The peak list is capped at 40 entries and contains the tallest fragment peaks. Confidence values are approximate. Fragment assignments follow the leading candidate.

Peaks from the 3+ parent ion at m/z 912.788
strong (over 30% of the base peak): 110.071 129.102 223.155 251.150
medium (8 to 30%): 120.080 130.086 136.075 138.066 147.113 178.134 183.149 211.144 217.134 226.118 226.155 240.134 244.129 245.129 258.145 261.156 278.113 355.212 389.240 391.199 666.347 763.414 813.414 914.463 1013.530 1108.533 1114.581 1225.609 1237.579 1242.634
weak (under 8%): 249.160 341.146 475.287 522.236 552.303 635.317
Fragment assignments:
mz,ion
147.113,y1 +K
389.240,y3 +LE
552.303,y4 +Y
666.347,y5 +N
813.414,y6 +F
914.463,y7 +T
1013.530,y8 +V
1114.581,y9 +T
1242.634,y10 +Q
226.155,b2 +KP
763.414,b6
1108.533,b9 +TED
1237.579,b10 +E
129.102,y1-H2O
130.086,y1-NH3
258.145,y2-H2O
1225.609,y10-NH3
355.212,b3-H2O
391.199,int. YNI
522.236,int. PFYN
635.317,int. PFYNI
120.080,immonium F
136.075,immonium Y
Peptide call: KPFYNITEDEKEQTVTFNYLEK (0.99)
Mods: none
Chemical formula: C125H186N28O41
Calculated monoisotopic mass: 2735.3330 Da
Intensity explained: 48%
Observed mass: 2735.342 Da

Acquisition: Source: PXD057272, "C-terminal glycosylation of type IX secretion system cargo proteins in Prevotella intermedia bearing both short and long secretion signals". The biological material was derived from Prevotella intermedia ATCC 25611 = DSM 20706. Sample conditions: strain: ATCC 25611; medium: brain-heart infusion and tryptic soy broth with hemin, vitamin K and cysteine; time: 24 h growth. The peptides come from proteins digested with trypsin. The spectra were recorded on Orbitrap Fusion Lumos.